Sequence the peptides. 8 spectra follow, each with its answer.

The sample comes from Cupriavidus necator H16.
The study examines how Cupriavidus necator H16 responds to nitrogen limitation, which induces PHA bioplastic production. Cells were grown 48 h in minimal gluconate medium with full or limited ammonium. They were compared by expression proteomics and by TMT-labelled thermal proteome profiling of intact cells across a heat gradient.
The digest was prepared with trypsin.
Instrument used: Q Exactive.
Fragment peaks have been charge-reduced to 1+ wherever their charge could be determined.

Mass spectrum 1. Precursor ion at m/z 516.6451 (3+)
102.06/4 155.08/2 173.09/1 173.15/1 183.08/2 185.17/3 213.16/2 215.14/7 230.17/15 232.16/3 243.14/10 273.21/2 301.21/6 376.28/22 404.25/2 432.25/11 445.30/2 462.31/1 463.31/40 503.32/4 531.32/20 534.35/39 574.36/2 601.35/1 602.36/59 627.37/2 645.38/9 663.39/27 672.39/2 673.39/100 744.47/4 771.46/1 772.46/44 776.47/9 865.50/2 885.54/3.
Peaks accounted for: b5 = 673.39 | b4 = 602.36 | b6 = 772.46 | y2 = 463.31 | y3 = 534.35 | y4 = 663.39 | y1 = 376.28 | b3 = 531.32 | whole tag = 230.17 | b2 = 432.25 | int(LE) = 243.14 | y4-H2O = 645.38 | y5 = 776.47 | int(LE-CO) = 215.14 | b1 = 301.21 | a6 = 744.47 | a3 = 503.32 | imm. E = 102.06 | int(VL-CO) = 185.17 | y2^2 = 232.16 | b7 = 885.54 | int(VL) = 213.16 | a2 = 404.25 | a4 = 574.36 | a1 = 273.21 | y2-H2O = 445.30
Candidates:
  [+229.1629]-AMVAAVLEASK[+229.1629]: 0.99

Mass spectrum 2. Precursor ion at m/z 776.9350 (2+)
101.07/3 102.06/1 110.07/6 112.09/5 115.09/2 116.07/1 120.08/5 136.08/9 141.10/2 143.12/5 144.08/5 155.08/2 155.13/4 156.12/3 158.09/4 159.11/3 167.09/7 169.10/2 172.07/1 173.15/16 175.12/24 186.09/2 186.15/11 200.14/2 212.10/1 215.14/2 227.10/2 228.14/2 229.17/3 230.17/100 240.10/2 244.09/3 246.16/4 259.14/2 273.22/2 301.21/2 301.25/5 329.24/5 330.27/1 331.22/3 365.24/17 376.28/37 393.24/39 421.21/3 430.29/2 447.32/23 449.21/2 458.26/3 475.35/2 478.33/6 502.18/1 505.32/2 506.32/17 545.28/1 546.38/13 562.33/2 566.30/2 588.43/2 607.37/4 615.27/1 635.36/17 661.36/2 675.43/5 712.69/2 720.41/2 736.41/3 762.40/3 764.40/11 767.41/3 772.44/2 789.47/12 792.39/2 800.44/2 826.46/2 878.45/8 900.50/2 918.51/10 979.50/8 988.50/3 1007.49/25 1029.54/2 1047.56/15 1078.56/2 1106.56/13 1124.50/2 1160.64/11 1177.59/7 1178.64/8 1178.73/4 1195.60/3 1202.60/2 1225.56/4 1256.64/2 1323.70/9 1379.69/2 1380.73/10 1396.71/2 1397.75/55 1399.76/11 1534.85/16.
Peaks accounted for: whole tag = 230.17 | b1 = 393.24 | y1 = 376.28 | b6 = 1007.49 | y2 = 447.32 | b2 = 506.32 | a1 = 365.24 | b3 = 635.36 | y7 = 1047.56 | b7 = 1106.56 | y3 = 546.38 | y5 = 789.47 | y8 = 1160.64 | b4 = 764.40 | y6 = 918.51 | imm. Y = 136.08 | a6 = 979.50 | b5 = 878.45 | b8 = 1177.59 | a2 = 478.33 | y4 = 675.43 | a3 = 607.37 | int(EN) = 244.09 | a4 = 736.41 | y6-H2O = 900.50 | y7-H2O = 1029.54 | y5-NH3 = 772.44 | y2-NH3 = 430.29 | a7 = 1078.56 | int(EENE) = 502.18 | imm. E = 102.06
Candidates:
  [+229.1629]-YIEENEVAK[+229.1629]: 0.99

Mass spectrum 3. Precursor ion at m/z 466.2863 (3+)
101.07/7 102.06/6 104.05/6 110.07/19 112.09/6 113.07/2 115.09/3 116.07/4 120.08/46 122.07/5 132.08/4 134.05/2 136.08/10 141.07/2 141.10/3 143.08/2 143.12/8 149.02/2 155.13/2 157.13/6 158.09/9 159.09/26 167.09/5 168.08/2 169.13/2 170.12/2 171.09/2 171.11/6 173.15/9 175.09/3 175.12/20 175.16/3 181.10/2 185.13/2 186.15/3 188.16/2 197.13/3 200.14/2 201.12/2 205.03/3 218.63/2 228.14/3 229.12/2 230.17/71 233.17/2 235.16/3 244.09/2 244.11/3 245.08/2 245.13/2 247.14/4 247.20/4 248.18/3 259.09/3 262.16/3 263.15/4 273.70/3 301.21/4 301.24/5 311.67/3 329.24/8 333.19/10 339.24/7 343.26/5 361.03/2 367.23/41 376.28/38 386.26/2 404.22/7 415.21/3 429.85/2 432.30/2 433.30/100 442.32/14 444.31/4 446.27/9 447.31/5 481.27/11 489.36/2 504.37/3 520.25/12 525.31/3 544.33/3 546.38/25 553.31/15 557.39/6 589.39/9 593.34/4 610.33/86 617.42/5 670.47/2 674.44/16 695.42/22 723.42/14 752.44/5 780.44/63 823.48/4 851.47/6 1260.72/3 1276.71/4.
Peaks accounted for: y2 = 433.30 | b3 = 610.33 | whole tag = 230.17 | b5 = 780.44 | b1 = 367.23 | y1 = 376.28 | imm. W = 159.09 | y3 = 546.38 | a4 = 695.42 | imm. H = 110.07 | y5 = 674.44 | b2 = 553.31 | b4 = 723.42 | int(GL-CO) = 143.12 | a1 = 339.24 | int(AL-CO) = 157.13 | int(GL) = 171.11 | b6 = 851.47 | y4 = 617.42 | a5 = 752.44 | a6 = 823.48 | y3^2 = 273.70 | int(WG) = 244.11 | int(GLG) = 228.14 | a2 = 525.31 | int(AL) = 185.13
Candidates:
  [+229.1629]-HWGLGALGK[+229.1629]: 0.99

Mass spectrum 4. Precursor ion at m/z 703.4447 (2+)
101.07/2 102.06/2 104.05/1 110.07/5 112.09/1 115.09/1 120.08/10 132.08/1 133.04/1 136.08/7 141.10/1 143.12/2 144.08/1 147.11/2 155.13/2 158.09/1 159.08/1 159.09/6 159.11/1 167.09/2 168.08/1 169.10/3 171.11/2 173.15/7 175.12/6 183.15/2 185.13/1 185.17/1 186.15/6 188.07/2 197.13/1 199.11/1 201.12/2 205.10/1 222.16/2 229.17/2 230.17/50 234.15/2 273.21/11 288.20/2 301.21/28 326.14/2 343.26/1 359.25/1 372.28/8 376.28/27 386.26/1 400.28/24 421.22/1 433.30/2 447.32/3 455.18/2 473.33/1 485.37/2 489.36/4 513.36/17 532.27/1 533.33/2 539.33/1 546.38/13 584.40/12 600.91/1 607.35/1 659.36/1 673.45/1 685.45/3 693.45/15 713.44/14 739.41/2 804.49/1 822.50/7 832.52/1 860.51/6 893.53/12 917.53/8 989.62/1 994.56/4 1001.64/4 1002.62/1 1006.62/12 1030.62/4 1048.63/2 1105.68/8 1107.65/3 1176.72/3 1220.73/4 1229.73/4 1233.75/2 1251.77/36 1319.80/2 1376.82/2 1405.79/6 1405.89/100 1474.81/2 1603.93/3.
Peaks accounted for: precursor = 1405.89 | whole tag = 230.17 | b1 = 301.21 | y1 = 376.28 | b2 = 400.28 | b3 = 513.36 | y4 = 693.45 | b5 = 713.44 | y3 = 546.38 | b4 = 584.40 | y7 = 1006.62 | y6 = 893.53 | a1 = 273.21 | imm. F = 120.08 | a2 = 372.28 | b7 = 917.53 | y8 = 1105.68 | y5 = 822.50 | b6 = 860.51 | b8 = 1030.62 | y2 = 489.36 | a5 = 685.45 | imm. E = 102.06 | a3 = 485.37 | int(GL-CO) = 143.12 | int(GL) = 171.11 | y5-H2O = 804.49 | a8 = 1002.62 | a6 = 832.52 | int(FG) = 205.10 | int(LA) = 185.13 | y1-NH3 = 359.25
Candidates:
  [+229.1629]-AVLAEFGLK[+229.1629]: 0.99

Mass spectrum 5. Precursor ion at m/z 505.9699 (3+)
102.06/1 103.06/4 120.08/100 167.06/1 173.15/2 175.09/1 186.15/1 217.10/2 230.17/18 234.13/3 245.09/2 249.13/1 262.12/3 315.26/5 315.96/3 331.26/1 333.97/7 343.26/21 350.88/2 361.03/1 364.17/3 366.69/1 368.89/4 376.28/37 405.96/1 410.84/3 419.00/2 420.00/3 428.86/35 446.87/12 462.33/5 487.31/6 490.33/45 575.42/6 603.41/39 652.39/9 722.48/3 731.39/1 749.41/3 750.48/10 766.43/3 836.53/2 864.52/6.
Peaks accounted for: imm. F = 120.08 | b2 = 490.33 | b3 = 603.41 | y1 = 376.28 | b1 = 343.26 | whole tag = 230.17 | b4 = 750.48 | y3 = 652.39 | a3 = 575.42 | b5 = 864.52 | y2-H2O = 487.31 | a2 = 462.33 | a1 = 315.26 | y4 = 766.43 | int(FN) = 262.12 | y4-NH3 = 749.41 | a4 = 722.48 | int(FN-CO) = 234.13 | a5 = 836.53 | imm. E = 102.06
Candidates:
  [+229.1629]-LFLFNFEK[+229.1629]: 0.99

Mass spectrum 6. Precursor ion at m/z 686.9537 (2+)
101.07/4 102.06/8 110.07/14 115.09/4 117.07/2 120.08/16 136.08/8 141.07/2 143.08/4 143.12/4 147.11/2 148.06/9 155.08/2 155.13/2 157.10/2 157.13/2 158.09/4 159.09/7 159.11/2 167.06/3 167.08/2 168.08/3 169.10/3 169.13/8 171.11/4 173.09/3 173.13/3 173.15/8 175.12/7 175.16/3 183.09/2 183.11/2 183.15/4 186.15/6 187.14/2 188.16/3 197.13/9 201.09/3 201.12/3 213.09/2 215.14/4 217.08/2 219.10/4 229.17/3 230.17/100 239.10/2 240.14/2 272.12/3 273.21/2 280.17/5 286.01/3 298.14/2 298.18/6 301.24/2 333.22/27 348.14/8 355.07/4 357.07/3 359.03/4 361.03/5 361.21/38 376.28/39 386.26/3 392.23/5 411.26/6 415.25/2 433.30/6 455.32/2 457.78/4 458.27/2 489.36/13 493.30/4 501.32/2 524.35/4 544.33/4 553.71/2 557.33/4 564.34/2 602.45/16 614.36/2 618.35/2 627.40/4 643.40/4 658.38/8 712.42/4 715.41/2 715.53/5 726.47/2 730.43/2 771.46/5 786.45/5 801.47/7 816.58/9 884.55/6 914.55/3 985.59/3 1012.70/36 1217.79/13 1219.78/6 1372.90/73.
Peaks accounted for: whole tag = 230.17 | precursor = 1372.90 | y1 = 376.28 | b1 = 361.21 | y7 = 1012.70 | a1 = 333.22 | y3 = 602.45 | y2 = 489.36 | y5 = 816.58 | b4 = 658.38 | b6 = 884.55 | int(PVT) = 298.18 | int(PVTI) = 411.26 | y4 = 715.53 | int(PVT-H2O) = 280.17 | b5 = 771.46 | int(PVTIL) = 524.35 | b3 = 557.33 | b2 = 458.27
Candidates:
  [+229.1629]-MPVTILLK[+229.1629]: 0.99

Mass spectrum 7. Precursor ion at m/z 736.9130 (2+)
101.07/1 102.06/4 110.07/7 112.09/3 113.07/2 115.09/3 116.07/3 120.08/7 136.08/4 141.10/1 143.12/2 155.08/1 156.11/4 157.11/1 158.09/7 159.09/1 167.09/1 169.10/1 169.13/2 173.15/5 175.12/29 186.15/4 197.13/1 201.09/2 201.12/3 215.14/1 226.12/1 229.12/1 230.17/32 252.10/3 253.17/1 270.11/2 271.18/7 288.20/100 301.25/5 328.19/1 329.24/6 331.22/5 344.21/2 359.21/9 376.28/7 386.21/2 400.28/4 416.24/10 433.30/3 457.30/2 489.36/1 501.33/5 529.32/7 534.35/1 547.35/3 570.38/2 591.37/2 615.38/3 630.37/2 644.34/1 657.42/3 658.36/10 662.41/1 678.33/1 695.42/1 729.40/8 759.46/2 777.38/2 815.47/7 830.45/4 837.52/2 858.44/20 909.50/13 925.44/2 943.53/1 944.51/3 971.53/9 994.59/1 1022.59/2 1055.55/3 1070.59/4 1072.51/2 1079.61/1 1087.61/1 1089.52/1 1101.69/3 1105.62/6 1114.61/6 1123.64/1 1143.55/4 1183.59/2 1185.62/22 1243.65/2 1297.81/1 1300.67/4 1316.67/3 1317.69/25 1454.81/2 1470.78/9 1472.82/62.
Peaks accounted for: y2 = 288.20 | precursor = 1472.82 | whole tag = 230.17 | y1 = 175.12 | b9 = 1185.62 | b6 = 858.44 | b2 = 416.24 | b4 = 658.36 | b7 = 971.53 | b1 = 359.21 | b5 = 729.40 | y1-NH3 = 158.09 | y2-NH3 = 271.18 | y7 = 815.47 | b3 = 529.32 | y10 = 1114.61 | a1 = 331.22 | a3 = 501.33 | a6 = 830.45 | b8 = 1070.59 | imm. E = 102.06 | y5 = 615.38 | int(DL-CO) = 201.12 | imm. R-NH3 = 112.09 | y8 = 944.51 | int(EA) = 201.09 | y3-NH3 = 386.21 | a4 = 630.37 | int(DL) = 229.12 | y1-H2O = 157.11 | int(IVD) = 328.19 | a7 = 943.53
Candidates:
  [+229.1629]-EGIEAEIVDLR: 0.95

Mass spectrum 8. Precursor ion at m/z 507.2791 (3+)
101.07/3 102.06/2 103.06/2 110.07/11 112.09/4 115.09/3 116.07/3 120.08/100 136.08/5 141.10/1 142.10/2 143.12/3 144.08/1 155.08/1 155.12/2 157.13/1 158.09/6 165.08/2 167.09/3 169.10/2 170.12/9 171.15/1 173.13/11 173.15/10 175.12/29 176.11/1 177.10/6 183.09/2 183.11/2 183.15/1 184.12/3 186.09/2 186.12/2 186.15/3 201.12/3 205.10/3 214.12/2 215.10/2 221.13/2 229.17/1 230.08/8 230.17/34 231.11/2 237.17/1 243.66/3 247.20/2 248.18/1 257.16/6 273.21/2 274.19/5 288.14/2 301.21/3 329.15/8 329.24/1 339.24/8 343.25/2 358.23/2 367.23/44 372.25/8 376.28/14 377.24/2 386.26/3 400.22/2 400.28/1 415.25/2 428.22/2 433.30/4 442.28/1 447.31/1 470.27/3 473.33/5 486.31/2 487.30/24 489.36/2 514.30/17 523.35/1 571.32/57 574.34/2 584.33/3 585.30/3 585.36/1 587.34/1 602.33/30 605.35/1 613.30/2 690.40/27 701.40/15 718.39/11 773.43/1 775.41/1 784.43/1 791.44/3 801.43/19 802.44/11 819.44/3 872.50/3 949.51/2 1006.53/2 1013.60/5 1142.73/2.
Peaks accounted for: imm. F = 120.08 | b3 = 571.32 | b1 = 367.23 | whole tag = 230.17 | y5 = 602.33 | y1 = 175.12 | a4 = 690.40 | y4 = 487.30 | b5-H2O = 801.43 | b2 = 514.30 | y6 = 701.40 | b4 = 718.39 | int(TV-CO) = 173.13 | imm. H = 110.07 | y7 = 802.44 | int(VDN) = 329.15 | a1 = 339.24 | int(DN) = 230.08 | y2-NH3 = 257.16 | y1-NH3 = 158.09 | int(FG-CO) = 177.10 | y2 = 274.19 | imm. R-NH3 = 112.09 | int(TV) = 201.12 | b5 = 819.44 | y4-NH3 = 470.27 | b1^2 = 184.12 | a5 = 791.44 | y5-NH3 = 585.30 | int(FG) = 205.10 | int(NV-CO) = 186.12 | y8 = 949.51 | int(NV) = 214.12 | a2 = 486.31 | y9 = 1006.53 | int(VDNV) = 428.22 | int(VD) = 215.10 | int(TV-H2O) = 183.11
Candidates:
  [+229.1629]-HFGFTVDNVVR: 0.99